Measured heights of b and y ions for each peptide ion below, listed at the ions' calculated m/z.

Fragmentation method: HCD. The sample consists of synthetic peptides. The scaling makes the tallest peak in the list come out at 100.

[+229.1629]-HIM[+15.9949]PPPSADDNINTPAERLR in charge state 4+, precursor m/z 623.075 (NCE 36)
175.12 / 11 <y1>
184.12 / 3 <b1^2>
222.66 / 2 <y3^2>
240.66 / 19 <b2^2>
288.20 / 3 <y2>
314.18 / 75 <b3^2>
362.70 / 14 <b4^2>
367.23 / 78 <b1>
371.22 / 3 <y6^2>
411.23 / 1 <b5^2>
421.75 / 3 <y7^2>
444.30 / 5 <y3>
478.77 / 2 <y8^2>
480.31 / 61 <b2>
535.31 / 3 <y9^2>
556.95 / 11 <y15^3>
589.30 / 41 <y16^3>
592.33 / 33 <y10^2>
621.65 / 8 <y17^3>
627.35 / 61 <b3>
649.84 / 25 <y11^2>
707.36 / 9 <y12^2>
708.36 / 3 <y19^3>
724.40 / 11 <b4>
741.44 / 7 <y6>
742.88 / 13 <y13^2>
786.39 / 26 <y14^2>
834.92 / 100 <y15^2>
842.48 / 3 <y7>
874.93 / 16 <b14^2>
883.45 / 51 <y16^2>
923.45 / 9 <b15^2>
931.97 / 31 <y17^2>
956.53 / 3 <y8>
1183.65 / 5 <y10>
1298.68 / 4 <y11>

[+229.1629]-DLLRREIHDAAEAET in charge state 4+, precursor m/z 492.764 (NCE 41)
120.07 / 29 <y1>
338.21 / 1 <b6^3>
345.20 / 11 <b1>
364.24 / 1 <b4^2>
421.59 / 7 <b8^3>
442.29 / 4 <b5^2>
458.28 / 2 <b2>
459.93 / 100 <b9^3>
483.61 / 33 <b10^3>
506.81 / 3 <b6^2>
507.29 / 24 <b11^3>
550.30 / 22 <b12^3>
563.35 / 2 <b7^2>
573.98 / 6 <b13^3>
631.88 / 3 <b8^2>
689.39 / 12 <b9^2>
724.91 / 5 <b10^2>
760.43 / 3 <b11^2>
824.95 / 6 <b12^2>

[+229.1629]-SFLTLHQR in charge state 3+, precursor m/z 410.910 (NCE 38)
175.12 / 71 <y1>
220.62 / 47 <y3^2>
303.18 / 42 <y2>
317.20 / 49 <b1>
440.24 / 76 <y3>
464.27 / 100 <b2>
553.32 / 32 <y4>
577.35 / 54 <b3>
654.37 / 23 <y5>
678.40 / 27 <b4>

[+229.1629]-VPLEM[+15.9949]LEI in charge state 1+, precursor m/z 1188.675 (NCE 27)
329.24 / 85 <b1>
426.29 / 2 <b2>
521.26 / 3 <y4>
539.38 / 17 <b3>
650.31 / 2 <y5>
668.42 / 36 <b4>
815.45 / 18 <b5>
860.44 / 100 <y7>
928.54 / 22 <b6>
1057.58 / 36 <b7>

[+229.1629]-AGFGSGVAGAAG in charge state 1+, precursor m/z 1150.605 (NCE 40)
147.08 / 4 <y2>
301.21 / 87 <b1>
346.17 / 1 <y5>
358.23 / 100 <b2>
505.30 / 49 <b3>
562.32 / 42 <b4>
649.35 / 52 <b5>
706.37 / 82 <b6>
805.44 / 23 <b7>
876.48 / 12 <b8>
933.50 / 12 <b9>
1004.54 / 2 <b10>

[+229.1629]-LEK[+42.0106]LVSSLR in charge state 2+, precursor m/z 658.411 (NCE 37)
175.12 / 100 <y1>
288.20 / 9 <y2>
343.25 / 40 <b1>
375.24 / 7 <y3>
378.25 / 19 <b4^2>
427.78 / 9 <b5^2>
462.27 / 18 <y4>
471.30 / 11 <b6^2>
472.30 / 44 <b2>
561.34 / 17 <y5>
642.40 / 81 <b3>
674.42 / 25 <y6>
755.49 / 100 <b4>
844.53 / 43 <y7>
854.55 / 57 <b5>
941.59 / 28 <b6>
973.57 / 65 <y8>
1028.62 / 18 <b7>